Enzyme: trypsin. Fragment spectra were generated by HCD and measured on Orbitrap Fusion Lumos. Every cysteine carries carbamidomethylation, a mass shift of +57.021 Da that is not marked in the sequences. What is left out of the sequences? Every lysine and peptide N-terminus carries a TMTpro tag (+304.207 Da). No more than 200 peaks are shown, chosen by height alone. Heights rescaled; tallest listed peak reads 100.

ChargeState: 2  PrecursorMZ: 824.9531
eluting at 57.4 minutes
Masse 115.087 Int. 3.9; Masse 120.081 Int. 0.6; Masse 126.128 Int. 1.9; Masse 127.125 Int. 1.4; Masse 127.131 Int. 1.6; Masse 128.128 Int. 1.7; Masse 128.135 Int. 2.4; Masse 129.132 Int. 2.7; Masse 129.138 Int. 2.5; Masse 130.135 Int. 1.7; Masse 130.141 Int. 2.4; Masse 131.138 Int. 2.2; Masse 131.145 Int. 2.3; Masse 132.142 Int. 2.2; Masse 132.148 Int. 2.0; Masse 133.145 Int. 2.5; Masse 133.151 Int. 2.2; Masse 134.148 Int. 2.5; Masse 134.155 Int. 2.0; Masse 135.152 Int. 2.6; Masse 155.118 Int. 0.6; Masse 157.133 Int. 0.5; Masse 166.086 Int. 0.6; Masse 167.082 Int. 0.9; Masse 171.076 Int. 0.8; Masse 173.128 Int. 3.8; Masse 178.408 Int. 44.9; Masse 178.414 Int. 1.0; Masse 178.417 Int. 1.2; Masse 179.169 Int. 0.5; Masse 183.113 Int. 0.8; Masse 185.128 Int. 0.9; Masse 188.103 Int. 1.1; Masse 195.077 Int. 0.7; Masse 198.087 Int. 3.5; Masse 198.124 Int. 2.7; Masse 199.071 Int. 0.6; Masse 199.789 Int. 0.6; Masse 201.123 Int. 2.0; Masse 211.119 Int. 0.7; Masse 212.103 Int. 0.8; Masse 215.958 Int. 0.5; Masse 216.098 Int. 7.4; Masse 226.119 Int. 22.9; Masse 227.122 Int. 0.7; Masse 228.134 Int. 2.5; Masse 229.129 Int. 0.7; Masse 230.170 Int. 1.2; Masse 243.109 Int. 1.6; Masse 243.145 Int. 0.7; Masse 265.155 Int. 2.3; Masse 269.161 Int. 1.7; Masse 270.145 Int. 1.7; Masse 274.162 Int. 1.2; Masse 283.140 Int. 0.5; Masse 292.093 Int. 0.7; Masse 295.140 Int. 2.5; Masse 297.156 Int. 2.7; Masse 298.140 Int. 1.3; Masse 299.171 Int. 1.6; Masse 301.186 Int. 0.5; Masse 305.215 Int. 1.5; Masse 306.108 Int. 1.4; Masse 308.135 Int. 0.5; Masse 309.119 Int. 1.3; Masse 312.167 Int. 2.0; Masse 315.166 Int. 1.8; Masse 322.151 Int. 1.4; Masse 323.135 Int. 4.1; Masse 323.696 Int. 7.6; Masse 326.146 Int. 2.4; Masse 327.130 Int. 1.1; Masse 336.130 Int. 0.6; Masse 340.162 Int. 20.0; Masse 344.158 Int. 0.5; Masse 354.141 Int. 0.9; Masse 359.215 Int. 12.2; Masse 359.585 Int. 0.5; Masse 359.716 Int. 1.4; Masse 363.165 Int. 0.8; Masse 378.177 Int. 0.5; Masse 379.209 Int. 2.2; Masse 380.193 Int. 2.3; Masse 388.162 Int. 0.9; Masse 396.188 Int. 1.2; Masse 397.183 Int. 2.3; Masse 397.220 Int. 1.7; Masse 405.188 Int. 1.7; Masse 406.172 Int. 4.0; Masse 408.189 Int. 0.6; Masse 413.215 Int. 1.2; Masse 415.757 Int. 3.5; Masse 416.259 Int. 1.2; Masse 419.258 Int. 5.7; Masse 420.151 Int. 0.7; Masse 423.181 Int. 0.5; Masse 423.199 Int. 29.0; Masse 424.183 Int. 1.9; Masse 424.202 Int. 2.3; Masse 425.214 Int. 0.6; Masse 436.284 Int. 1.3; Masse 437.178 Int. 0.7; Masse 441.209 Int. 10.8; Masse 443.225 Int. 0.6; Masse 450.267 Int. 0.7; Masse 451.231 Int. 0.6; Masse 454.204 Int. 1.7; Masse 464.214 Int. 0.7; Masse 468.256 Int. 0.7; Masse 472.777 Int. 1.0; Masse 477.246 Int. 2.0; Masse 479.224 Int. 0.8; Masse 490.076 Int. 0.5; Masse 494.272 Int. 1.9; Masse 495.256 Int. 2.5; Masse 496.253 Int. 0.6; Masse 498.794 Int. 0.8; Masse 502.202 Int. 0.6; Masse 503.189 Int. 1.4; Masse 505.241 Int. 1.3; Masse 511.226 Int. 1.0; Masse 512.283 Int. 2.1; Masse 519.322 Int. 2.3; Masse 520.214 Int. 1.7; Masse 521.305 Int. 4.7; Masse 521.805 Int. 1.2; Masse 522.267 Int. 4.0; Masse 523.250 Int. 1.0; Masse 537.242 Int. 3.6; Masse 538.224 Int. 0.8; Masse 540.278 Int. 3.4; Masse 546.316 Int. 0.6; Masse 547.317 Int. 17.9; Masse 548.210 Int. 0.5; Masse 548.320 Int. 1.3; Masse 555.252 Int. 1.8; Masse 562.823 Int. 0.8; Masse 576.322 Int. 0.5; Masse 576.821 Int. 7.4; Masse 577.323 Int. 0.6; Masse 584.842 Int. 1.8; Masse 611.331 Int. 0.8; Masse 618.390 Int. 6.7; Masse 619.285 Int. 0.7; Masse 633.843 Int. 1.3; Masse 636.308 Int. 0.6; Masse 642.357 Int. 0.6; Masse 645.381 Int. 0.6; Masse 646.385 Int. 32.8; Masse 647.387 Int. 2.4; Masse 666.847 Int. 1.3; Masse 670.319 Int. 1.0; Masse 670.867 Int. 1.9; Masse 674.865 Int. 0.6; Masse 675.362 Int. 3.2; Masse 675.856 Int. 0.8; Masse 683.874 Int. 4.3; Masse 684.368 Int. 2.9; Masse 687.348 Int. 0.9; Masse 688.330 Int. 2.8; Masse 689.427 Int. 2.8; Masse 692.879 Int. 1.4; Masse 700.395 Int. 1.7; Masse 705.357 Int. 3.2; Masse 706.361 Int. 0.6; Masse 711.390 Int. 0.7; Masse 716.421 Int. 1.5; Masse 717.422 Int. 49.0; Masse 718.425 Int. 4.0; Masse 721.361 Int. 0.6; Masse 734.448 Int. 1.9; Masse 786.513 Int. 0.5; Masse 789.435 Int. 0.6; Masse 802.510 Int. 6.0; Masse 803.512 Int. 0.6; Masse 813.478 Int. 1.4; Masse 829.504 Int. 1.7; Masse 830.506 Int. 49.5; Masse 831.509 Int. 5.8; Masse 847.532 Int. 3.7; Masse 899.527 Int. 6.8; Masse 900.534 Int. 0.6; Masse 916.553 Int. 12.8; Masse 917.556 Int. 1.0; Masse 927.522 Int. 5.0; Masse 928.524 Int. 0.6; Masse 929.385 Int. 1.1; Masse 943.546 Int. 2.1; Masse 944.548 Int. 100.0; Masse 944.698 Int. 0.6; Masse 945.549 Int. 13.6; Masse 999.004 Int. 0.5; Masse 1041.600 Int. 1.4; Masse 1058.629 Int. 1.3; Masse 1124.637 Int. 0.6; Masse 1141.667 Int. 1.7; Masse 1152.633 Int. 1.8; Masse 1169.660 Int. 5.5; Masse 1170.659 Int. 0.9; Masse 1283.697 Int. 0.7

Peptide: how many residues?
It has 12 residues.

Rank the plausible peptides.
NQVALNPQNTVF
Estimated confidence: secure

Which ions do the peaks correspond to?
F immonium 120.08; reporter ion 126.13; reporter ion 127.13; reporter ion 127.13; reporter ion 128.13; reporter ion 128.14; reporter ion 129.13; reporter ion 129.14; reporter ion 130.14; reporter ion 130.14; reporter ion 131.14; reporter ion 131.15; reporter ion 132.14; reporter ion 132.15; reporter ion 133.15; reporter ion 133.15; reporter ion 134.15; reporter ion 134.16; reporter ion 135.15; int AL-CO 157.13; y1 166.09; int TV-CO 173.13; int TV-H2O 183.11; int AL 185.13; int NT-CO 188.10; int NT-H2O 198.09; int PQ-CO 198.12; int TV 201.12; int NP 212.10; int NT 216.10; int PQ 226.12; int PQ iso1 227.12; int QV 228.13; int QN 243.11; y2 265.16; int NTV-H2O 297.16; int QVA 299.17; cleaved tag 305.22; int NTV 315.17; int QNT-H2O 326.15; int NPQ 340.16; int QNT 344.16; b1 419.26; int PQNT 441.21; int QNTV 443.23; int NPQN 454.20; a2 519.32; int PQNTV 540.28; b2 547.32; b2 iso1 548.32; a3 618.39; b3 646.39; b3 iso1 647.39; y6-H2O 687.35; y6-NH3 688.33; a4 689.43; b4-NH3 700.40; y6 705.36; y6 iso1 706.36; b4 717.42; b4 iso1 718.43; a5 802.51; a5 iso1 803.51; b5-NH3 813.48; b5 830.51; b5 iso1 831.51; a6 916.55; a6 iso1 917.56; b6-NH3 927.52; b6-NH3 iso1 928.52; b6 944.55; b6 iso1 945.55; b7 1041.60; a8 1141.67; b8-NH3 1152.63; b8 1169.66; b8 iso1 1170.66; b9 1283.70

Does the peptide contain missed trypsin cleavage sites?
No missed sites.

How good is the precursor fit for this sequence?
The calculated m/z comes out at 824.9525, for an error of +0.7 ppm.

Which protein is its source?
Heat shock 70 kDa protein 1A (HSPA1A, P0DMV8), residues 57 to 68.

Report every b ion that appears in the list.
b1, b2, b3, b4, b5, b6, b7, b8 and b9.